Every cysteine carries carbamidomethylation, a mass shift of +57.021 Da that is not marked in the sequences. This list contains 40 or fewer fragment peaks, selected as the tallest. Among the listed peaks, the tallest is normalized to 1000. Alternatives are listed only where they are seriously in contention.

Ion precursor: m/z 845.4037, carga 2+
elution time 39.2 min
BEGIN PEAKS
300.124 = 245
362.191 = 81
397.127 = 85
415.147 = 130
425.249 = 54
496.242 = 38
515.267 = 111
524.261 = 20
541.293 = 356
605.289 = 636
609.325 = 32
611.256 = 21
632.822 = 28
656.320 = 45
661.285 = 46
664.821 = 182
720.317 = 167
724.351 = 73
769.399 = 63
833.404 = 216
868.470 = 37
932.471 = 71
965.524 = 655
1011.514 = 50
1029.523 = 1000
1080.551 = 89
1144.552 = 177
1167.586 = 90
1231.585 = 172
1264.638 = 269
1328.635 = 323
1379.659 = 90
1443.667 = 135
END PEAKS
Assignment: VFDPSDPVLDPM(ox)WR
Certainty: tentative, 60%
Runners-up: VFDPSDPVLDPMW(ox)R [doubtful, 30%]; VFDPSDPVLDP(ox)MWR [doubtful, 5%]
Protein match: Photosystem II CP47 reaction center protein (psbB, P56777)
Position in protein: 44-57
Taxon: Arabidopsis thaliana
Interpreted peaks for the first candidate:
| m/z | ion |
|---|---|
| 415.147 | DPSD internal |
| 496.242 | PSDPV internal |
| 515.267 | y8^2+ |
| 541.293 | y4-64 |
| 605.289 | y4 |
| 609.325 | PSDPVL internal |
| 632.822 | y11-64^2+ |
| 656.320 | y5-64 |
| 661.285 | b6 |
| 664.821 | y11^2+ |
| 720.317 | y5 |
| 769.399 | y6-64 |
| 833.404 | y6 |
| 868.470 | y7-64 |
| 932.471 | y7 |
| 965.524 | y8-64 |
| 1011.514 | y8-18 |
| 1029.523 | y8 |
| 1080.551 | y9-64 |
| 1144.552 | y9 |
| 1167.586 | y10-64 |
| 1231.585 | y10 |
| 1264.638 | y11-64 |
| 1328.635 | y11 |
| 1379.659 | y12-64 |
| 1443.667 | y12 |

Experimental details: Sample: Arabidopsis thaliana. Recorded for this sample: strain: Col-0; time: 2.5 weeks growth; medium: soil, 16 hour photoperiod. Digestion of the proteins employed trypsin. The instrument used was Q Exactive.